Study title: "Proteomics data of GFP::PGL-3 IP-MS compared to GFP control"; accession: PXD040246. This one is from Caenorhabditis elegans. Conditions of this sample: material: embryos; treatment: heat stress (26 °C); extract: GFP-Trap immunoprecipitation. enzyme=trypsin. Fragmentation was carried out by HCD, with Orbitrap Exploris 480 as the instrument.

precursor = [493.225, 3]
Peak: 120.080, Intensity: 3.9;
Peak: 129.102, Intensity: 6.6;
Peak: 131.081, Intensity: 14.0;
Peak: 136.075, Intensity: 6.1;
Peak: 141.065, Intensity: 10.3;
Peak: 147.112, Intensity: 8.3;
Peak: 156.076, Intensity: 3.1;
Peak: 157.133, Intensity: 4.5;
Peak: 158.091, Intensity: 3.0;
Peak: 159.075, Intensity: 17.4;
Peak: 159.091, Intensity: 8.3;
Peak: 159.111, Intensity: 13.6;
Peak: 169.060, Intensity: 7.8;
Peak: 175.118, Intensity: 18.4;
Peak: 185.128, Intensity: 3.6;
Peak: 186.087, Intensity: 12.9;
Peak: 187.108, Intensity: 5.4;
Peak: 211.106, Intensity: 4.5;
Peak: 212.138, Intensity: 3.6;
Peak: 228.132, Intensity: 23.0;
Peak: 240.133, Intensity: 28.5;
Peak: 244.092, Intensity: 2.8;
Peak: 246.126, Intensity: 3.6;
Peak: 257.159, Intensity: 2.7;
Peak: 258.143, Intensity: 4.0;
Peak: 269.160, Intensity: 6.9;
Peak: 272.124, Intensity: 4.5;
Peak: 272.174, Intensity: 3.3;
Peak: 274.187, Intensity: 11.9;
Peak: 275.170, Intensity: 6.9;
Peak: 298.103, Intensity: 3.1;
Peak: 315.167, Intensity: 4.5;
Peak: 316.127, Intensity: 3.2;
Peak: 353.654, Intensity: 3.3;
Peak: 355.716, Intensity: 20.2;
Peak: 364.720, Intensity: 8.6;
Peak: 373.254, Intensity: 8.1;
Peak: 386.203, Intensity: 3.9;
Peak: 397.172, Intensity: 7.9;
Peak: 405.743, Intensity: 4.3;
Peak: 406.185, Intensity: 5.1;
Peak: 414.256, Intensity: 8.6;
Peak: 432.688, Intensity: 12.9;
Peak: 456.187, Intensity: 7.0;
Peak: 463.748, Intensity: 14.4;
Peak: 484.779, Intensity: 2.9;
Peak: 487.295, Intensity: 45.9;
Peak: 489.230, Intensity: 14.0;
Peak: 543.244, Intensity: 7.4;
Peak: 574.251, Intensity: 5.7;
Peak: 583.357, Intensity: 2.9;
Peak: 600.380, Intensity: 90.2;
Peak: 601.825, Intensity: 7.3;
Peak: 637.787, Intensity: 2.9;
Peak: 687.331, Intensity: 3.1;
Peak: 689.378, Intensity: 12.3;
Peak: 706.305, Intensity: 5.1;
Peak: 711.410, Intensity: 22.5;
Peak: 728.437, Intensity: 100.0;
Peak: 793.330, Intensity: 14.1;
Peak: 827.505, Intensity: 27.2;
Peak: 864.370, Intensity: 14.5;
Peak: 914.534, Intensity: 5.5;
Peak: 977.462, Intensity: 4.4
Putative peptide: ANEWLASYHC[Carbamidomethyl]AR
Match confidence: 0.99
PTMs: carbamidomethylation on C10 | Molecular formula: C64H92N20O19S | Monoisotopic mass: 1476.6568 Da | Matched intensity: 21% | Bonds covered: 8 of 11 | Protein match: Uncharacterized protein ZK1098.2 (ZK1098.2, P34601) | Residues: 377-388 | Species: Caenorhabditis elegans | Order taken from the database: A1-N2, E3-W4, C10-A11
Ions assigned: 136.075 = imm(Y) | 158.091 = a2 | 159.091 = imm(W) | 169.060 = b2-NH3 | 175.118 = y1 | 186.087 = b2 | 272.124 = y4++ | 298.103 = b3-NH3 | 353.654 = y5++ | 397.172 = y6++ | 406.185 = y3 | 432.688 = y7++ | 489.230 = y8++ | 543.244 = y4 | 637.787 = y10-H2O++ | 706.305 = y5 | 793.330 = y6 | 864.370 = y7 | 977.462 = y8